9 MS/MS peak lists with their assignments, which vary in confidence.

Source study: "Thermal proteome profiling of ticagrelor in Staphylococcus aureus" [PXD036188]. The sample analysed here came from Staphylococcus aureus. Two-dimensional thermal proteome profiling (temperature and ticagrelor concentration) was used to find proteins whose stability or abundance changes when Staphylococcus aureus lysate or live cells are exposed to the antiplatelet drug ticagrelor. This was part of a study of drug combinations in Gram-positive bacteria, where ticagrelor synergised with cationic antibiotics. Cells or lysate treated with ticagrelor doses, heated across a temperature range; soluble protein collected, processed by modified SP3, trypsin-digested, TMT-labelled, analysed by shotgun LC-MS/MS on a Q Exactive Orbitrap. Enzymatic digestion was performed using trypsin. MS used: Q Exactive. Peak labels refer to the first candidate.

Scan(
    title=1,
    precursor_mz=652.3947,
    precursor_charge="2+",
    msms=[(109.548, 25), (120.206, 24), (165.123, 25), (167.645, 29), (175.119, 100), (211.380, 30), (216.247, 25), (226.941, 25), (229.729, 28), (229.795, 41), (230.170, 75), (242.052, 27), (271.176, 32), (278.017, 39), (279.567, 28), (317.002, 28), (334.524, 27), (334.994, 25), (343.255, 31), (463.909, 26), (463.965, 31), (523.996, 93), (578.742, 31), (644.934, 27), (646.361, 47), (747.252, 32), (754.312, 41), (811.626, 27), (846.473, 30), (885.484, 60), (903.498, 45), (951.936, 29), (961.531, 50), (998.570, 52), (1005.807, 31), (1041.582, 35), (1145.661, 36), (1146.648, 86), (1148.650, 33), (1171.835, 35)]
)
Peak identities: none made
Top candidate: no reliable match

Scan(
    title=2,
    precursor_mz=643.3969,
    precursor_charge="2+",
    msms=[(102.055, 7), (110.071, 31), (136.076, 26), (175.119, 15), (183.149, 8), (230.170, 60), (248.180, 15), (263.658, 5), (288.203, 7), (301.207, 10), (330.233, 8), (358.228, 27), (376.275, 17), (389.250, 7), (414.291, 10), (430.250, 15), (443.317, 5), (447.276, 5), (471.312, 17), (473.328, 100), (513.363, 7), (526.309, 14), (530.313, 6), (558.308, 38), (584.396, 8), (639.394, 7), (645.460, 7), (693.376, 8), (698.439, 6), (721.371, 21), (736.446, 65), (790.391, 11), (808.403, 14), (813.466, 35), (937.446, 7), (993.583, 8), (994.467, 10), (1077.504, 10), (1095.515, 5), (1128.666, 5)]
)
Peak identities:
| m/z | ion |
|---|---|
| 376.275 | y1 |
| 473.328 | y2 |
| 358.228 | b1 |
| 471.312 | b2 |
| 584.396 | b3 |
| 698.439 | b4 |
| 813.466 | b5 |
| 330.233 | a1 |
| 443.317 | a2 |
| 230.170 | tag ion |
Top candidate: [TMT6plex]-QLLNDPK[TMT6plex] (prob. 85%)
Mods: a TMT 6/10/11-plex tag on the N-terminus and a TMT 6/10/11-plex tag on K7; Theoretical neutral mass: 1284.7807 Da

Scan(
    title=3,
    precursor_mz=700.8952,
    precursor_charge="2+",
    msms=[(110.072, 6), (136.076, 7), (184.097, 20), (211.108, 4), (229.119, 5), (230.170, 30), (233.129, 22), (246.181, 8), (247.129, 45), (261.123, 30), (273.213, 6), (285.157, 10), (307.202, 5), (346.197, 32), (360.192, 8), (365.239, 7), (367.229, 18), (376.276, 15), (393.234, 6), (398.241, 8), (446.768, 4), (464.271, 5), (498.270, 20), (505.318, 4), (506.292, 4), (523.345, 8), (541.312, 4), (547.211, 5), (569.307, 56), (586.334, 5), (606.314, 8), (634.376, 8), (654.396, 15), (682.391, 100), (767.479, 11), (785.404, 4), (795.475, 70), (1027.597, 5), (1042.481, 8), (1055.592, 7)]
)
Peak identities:
| m/z | ion |
|---|---|
| 376.276 | y1 |
| 523.345 | y2 |
| 464.271 | b2 |
| 634.376 | y3-H2O |
| 367.229 | y4-H2O++ |
| 273.213 | a1 |
| 136.076 | imm. Y |
| 230.170 | tag ion |
Top candidate: [TMT6plex]-AYADVEFK[TMT6plex] (prob. 35%)

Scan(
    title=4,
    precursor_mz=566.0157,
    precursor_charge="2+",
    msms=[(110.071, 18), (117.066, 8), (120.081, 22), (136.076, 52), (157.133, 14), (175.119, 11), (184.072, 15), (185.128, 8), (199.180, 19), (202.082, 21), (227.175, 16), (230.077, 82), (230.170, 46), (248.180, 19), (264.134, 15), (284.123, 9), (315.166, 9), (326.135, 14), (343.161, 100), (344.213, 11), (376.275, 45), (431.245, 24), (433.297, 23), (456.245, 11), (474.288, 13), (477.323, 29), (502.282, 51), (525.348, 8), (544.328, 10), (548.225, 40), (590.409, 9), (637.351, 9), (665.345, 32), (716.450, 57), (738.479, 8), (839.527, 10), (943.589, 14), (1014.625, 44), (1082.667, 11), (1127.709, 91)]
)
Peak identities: none made
Top candidate: not identified

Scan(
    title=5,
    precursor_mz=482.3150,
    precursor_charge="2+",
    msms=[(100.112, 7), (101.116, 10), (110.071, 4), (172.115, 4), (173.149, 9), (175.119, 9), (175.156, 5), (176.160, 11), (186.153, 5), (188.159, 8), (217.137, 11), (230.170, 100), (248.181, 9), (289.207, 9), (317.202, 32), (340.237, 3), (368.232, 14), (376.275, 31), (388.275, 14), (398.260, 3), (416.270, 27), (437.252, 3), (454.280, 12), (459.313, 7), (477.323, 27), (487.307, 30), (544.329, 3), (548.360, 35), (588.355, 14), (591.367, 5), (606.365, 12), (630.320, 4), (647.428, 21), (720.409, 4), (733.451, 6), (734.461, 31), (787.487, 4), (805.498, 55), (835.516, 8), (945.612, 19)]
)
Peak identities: none made
Top candidate: no reliable match

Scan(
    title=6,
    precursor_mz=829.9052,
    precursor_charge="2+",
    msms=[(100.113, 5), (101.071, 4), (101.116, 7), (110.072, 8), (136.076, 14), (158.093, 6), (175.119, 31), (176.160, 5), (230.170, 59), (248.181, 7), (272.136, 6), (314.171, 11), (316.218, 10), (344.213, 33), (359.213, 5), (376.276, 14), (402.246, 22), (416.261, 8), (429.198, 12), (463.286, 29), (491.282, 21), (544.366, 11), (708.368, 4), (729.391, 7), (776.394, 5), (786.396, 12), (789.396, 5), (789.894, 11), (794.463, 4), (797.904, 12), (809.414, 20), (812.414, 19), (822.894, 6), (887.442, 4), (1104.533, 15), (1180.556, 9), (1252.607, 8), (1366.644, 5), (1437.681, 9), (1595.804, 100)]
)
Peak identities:
| m/z | ion |
|---|---|
| 175.119 | y1 |
| 416.261 | y3 |
| 708.368 | y5 |
| 809.414 | y6 |
| 344.213 | b1 |
| 491.282 | b2 |
| 158.093 | y1-NH3 |
| 1104.533 | y9-CH4SO |
| 786.396 | b5-CH4SO |
| 887.442 | b6-CH4SO |
| 316.218 | a1 |
| 463.286 | a2 |
| 797.904 | precursor-CH4SO++ |
| 101.071 | imm. Q |
| 136.076 | imm. Y |
| 230.170 | tag ion |
Top candidate: [TMT6plex]-NFPM[Oxidation]DTYELQR (prob. 85%)
Mods: a TMT 6/10/11-plex tag on the N-terminus and oxidation on M4; Theoretical neutral mass: 1657.7973 Da; Protein: Probable tRNA sulfurtransferase (thiI, Q931P5); Protein positions: 116-126

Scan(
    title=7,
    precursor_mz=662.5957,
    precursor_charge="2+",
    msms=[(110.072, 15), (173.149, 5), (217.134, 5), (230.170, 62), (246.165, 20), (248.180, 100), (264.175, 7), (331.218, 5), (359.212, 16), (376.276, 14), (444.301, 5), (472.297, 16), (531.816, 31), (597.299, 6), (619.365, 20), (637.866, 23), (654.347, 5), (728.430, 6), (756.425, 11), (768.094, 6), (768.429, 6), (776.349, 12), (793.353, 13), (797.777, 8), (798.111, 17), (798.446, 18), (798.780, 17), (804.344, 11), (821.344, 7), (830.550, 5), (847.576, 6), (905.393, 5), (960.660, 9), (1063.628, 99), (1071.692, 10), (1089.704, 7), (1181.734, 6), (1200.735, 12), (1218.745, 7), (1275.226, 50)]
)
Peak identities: none made
Top candidate: no peptide assigned

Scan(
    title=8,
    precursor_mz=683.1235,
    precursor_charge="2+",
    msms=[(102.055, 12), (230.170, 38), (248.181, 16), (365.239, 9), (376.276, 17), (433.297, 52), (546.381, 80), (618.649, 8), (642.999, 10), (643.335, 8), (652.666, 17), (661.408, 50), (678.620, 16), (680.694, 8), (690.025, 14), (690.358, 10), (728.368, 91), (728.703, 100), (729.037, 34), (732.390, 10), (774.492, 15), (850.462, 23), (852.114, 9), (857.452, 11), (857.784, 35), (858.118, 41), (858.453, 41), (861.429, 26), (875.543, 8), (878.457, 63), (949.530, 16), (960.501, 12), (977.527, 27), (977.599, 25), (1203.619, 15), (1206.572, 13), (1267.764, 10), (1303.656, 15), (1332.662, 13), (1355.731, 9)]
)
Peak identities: none made
Top candidate: unassigned

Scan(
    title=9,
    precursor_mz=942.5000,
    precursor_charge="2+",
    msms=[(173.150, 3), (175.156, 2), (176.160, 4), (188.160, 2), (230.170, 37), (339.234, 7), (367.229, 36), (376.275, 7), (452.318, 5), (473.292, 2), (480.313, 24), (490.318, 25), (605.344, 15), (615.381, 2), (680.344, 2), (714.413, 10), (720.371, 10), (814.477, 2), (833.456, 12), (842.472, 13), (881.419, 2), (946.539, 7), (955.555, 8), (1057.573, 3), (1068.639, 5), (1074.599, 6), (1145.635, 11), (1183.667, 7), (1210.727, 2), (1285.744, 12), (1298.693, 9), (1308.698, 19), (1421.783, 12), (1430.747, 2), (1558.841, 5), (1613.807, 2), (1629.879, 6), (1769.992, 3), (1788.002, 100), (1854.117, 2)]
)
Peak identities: none made
Top candidate: no confident match